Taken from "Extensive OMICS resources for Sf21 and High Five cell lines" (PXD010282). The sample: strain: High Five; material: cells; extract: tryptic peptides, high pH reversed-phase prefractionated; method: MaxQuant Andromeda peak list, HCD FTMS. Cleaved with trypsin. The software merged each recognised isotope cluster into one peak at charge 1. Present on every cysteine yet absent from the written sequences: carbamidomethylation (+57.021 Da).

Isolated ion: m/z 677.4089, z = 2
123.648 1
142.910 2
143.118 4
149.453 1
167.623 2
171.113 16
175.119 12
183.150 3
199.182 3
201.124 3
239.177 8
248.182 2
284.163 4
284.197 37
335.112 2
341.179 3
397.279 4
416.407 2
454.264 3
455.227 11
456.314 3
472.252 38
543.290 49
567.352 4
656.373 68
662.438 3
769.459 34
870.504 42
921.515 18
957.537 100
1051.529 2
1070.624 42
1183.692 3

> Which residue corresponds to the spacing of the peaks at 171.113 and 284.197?
The observed gap, 113.084, agrees with the residue mass of leucine or isoleucine (L/I), 113.084.

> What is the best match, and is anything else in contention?
* GLLLSTLLAPAER [confident]

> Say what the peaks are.
* 143.12 = a2
* 171.11 = b2
* 175.12 = y1
* 201.12 = internal-LS
* 284.20 = b3
* 397.28 = b4
* 455.23 = y4-17
* 472.25 = y4
* 543.29 = y5
* 567.35 = b6-18
* 656.37 = y6
* 769.46 = y7
* 870.50 = y8
* 957.54 = y9
* 1070.62 = y10

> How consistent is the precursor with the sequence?
Expected m/z 677.4087; deviation +0.4 ppm.

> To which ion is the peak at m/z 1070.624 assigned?
That peak, m/z 1070.624, is y10: the last 10 residues (LSTLLAPAER), charge 1+.

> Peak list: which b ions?
b2, b3 and b4.